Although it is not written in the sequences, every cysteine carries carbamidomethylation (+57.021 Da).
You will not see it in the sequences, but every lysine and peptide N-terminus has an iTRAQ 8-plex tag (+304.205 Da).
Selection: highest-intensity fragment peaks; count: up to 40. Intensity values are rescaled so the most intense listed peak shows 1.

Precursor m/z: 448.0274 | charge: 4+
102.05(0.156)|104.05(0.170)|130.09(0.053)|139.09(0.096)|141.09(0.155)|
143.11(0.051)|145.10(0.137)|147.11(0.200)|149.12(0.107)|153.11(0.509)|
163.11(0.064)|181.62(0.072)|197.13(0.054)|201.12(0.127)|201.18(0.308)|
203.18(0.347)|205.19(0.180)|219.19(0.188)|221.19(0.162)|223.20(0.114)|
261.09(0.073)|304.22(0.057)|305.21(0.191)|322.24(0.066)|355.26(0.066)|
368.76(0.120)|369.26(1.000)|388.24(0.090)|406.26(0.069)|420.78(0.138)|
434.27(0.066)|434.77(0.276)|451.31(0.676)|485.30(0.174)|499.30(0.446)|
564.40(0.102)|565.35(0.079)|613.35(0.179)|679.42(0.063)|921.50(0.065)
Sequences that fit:
1. KMEIDLK (confidence 98%)
Mods: only the fixed ones | Molecular formula: C59[13C]21H141N18[15N]3O21S | Bonds covered: 6 of 6 | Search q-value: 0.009 | Neutral mass: 1788.080 Da
Labelled peaks:
E immonium: 102.05
M immonium: 104.05
whole tag: 305.21
b1 2+: 369.26
y4-NH3 2+: 388.24
b2 2+: 434.77
y1: 451.31
b3 2+: 499.30
y2: 564.40
b5 2+: 613.35
y3: 679.42

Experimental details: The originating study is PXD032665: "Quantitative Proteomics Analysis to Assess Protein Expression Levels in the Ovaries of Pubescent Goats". Sample source (organism): Capra hircus. Conditions of this sample: strain: Anhui white goat; material: ovary; itraq mix: prepubertal and pubertal ovaries. The protease here was trypsin. Run on Q Exactive HF.